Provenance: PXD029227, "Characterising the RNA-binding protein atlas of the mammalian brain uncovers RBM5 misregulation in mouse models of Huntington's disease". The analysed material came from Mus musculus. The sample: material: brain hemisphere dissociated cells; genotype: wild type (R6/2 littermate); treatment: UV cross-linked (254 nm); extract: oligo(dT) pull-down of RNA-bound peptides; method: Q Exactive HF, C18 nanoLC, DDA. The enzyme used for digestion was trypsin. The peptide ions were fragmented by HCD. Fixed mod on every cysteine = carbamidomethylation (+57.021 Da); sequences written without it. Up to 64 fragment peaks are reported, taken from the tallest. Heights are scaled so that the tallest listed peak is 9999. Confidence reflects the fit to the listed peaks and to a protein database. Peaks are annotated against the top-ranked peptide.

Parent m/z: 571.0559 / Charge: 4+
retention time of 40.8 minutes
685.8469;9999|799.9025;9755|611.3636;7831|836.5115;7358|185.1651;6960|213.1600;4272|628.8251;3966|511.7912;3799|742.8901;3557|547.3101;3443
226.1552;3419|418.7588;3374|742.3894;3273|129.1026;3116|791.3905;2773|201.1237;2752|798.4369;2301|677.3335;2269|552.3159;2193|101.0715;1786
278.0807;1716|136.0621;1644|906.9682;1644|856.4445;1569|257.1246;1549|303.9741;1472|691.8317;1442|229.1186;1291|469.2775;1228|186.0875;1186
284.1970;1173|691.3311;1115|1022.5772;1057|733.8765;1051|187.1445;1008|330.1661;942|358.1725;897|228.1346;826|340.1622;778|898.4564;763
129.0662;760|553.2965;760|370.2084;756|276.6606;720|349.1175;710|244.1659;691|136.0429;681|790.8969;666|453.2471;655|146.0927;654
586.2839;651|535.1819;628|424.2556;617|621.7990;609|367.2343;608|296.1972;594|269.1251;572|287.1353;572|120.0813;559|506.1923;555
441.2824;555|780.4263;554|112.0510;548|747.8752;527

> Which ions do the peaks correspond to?
ion	m/z
y2 +PK	244.17
y5 +PNR	611.36
y7 +PK	836.51
y7 2+	418.76
y9 +GE	1022.58
y9 2+	511.79
y10 2+ +A	547.31
y11 2+ +M(diox)	628.83
y12 2+ +N	685.85
y13 2+ +I	742.39
y14 2+ +D	799.90
y15 2+ +L	856.44
y16 2+ +T	906.97
b2 +VL	213.16
b3 +A	284.20
b5 +GQ	469.28
b8 +TLD	798.44
y1-H2O	129.10
y2-H2O	226.16
y12-NH3 2+	677.33
y13-NH3 2+	733.88
y14-H2O 2+	790.90
y14-NH3 2+	791.39
y16-NH3 2+	898.46
b6-H2O	552.32
b6-NH3	553.30
b8-H2O	780.43
a2	185.17
a5	441.28
internal AG	129.07
internal GQ	186.09
internal LD-CO	201.12
internal IN	228.13
internal LD	229.12
internal AGQ	257.12
internal GQT-H2O	269.13
internal NM(diox)	278.08
internal GQT	287.14
internal TLD	330.17
internal NM(diox)A	349.12
internal AGQT	358.17
internal LAGQ	370.21
internal DINM(diox)	506.19
Imm-Q	101.07
y13 2+ 13C	742.89

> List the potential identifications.
VLAGQTLDINM(diox)AGEPKPNRPK - probable, 90%

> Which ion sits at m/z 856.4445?
The ion observed at m/z 856.4445 is y15 2+. It represents the last 15 residues (LDINMAGEPKPNRPK), charge 2+.

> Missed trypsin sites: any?
It has none.

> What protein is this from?
RNA-binding protein Raly (Raly, Q64012), residues 79 to 99.